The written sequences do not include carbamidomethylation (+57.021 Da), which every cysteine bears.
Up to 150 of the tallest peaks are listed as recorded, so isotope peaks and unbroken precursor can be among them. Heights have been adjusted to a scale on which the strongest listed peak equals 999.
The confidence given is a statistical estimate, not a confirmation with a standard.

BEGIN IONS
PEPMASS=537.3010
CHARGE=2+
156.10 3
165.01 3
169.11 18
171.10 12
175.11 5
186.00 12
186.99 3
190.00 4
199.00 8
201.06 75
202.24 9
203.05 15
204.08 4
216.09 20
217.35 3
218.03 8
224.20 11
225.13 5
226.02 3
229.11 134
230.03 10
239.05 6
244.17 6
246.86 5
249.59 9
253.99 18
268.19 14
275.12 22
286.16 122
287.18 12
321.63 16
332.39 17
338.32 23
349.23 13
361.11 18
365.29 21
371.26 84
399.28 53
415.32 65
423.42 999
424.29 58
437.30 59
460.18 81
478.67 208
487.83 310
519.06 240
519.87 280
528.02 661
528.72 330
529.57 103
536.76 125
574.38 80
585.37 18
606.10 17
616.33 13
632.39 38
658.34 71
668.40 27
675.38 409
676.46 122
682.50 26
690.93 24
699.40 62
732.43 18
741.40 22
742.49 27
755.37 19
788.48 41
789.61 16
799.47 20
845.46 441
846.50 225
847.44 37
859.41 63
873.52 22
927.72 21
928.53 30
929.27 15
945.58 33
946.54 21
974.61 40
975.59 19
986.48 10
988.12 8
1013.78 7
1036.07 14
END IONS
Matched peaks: 275.12 (y2), 460.18 (y4), 574.38 (y5), 675.38 (y6), 338.32 (y6(2+)), 788.48 (y7), 845.46 (y8), 423.42 (y8(2+)), 974.61 (y9), 487.83 (y9(2+)), 229.11 (b2), 286.16 (b3), 399.28 (b4), 742.49 (b7), 799.47 (b8), 658.34 (y6-NH3), 478.67 (y9-H2O(2+)), 201.06 (a2), 371.26 (a4), 528.02 (prec-H2O(2+)), 676.46 (y6 isotope), 789.61 (y7 isotope), 846.50 (y8 isotope), 975.59 (y9 isotope)
ID: VEGITNQGKK (near certain, 99%)
Mods: none; Calculated monoisotopic mass: 1072.5877 Da; Mass error: -0.2 ppm; Explained intensity: 67%; Taxon: Homo sapiens; Precursor neutral mass: 1072.587 Da

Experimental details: Organism(s): Homo sapiens. Sample details: strain: MCF-7; material: cells; extract: immunoprecipitate, in-gel trypsin digest. Enzymatic digestion was performed using trypsin. Fragment masses are of low resolution, good to about 0.5 m/z.